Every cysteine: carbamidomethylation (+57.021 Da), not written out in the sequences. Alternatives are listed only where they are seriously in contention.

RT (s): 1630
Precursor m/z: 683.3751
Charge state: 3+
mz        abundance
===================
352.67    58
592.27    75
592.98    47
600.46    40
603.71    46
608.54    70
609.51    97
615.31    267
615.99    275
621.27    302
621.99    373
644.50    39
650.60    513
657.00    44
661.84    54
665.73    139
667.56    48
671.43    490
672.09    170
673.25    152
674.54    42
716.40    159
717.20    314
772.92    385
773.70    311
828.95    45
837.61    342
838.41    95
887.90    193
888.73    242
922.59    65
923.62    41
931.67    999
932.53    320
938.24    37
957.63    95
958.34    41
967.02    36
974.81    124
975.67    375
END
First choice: VSSTELSEAVKVDSATIRR
Conf.: 99%
Alternative assignments: none
Formula: C85H150N26O32
Monoisotopic mass: 2047.0909 Da
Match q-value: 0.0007
From protein: Redox-sensing transcriptional repressor Rex (rex, A0A2T5I8B5)
Position in protein: 32-50
Taxon: Trichococcus patagoniensis
Neutral mass: 2047.103 Da
Peak identities:
ion	m/z
y11 2+	608.54
b12 2+	615.99
y18 3+	650.60
y13 2+	716.40
b14 2+	717.20
y14 2+	772.92
y15 2+	837.61
y16 2+	887.90
y17-H2O 2+	922.59
y17 2+	931.67
y18 2+	974.81

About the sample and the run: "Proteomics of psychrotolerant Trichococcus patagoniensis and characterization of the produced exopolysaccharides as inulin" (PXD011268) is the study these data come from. The material is from Trichococcus patagoniensis. Sample details: strain: DSM 18806T; material: cells; treatment: growth at 0 °C; extract: French press lysate, in-gel tryptic digest; fraction: gel slice d. The proteins had been digested by trypsin. Fragmentation was carried out by CID, with LTQ Orbitrap as the instrument. Fragment tolerance: 0.5 m/z.